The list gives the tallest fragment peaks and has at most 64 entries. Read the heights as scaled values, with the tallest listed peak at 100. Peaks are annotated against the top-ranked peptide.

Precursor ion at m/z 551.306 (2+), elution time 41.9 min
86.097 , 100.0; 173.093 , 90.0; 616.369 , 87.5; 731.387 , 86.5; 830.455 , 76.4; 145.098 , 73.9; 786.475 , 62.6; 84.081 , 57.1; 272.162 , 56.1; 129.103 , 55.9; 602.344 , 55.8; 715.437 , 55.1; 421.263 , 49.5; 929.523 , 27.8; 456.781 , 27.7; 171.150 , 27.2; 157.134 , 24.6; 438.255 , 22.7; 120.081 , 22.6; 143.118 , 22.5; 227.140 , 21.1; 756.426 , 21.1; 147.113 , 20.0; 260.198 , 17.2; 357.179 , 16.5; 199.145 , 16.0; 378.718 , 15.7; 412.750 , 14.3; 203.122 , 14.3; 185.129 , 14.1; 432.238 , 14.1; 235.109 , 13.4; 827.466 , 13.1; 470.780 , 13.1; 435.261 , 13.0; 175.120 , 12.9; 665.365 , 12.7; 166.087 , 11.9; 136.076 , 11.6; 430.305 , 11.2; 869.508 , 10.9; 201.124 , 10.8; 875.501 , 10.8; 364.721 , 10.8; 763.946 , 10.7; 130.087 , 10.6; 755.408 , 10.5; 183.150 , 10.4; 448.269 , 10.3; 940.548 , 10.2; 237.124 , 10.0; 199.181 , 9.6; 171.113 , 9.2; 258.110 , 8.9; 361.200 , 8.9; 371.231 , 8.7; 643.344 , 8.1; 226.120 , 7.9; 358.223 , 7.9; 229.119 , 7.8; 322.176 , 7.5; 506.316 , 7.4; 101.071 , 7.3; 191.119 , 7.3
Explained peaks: 86.097 is imm. L/I, 145.098 is a2, 173.093 is b2, 175.120 is y1, 272.162 is b3, 361.200 is y2, 371.231 is b4, 432.238 is y3, 602.344 is y5, 731.387 is y6, 830.455 is y7, 929.523 is y8
First choice: TAVVEGLAWR
Conf.: 99%
Not ruled out: none close
Modified residues: none
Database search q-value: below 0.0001
Neutral mass: 1100.597 Da
Order taken from the database: T1-A2, G6-L7

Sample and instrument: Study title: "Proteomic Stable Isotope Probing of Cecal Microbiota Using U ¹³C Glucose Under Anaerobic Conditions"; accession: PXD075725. Experimental condition: organism: mouse cecal microbiota; treatment: 100% U-13C glucose labelling; medium: deoxygenated M9 medium with 0.3 g/L sodium thioglycolate; setting: anaerobic incubation. Digest: trypsin. Mass spectrometer Orbitrap Fusion Lumos, fragmentation HCD.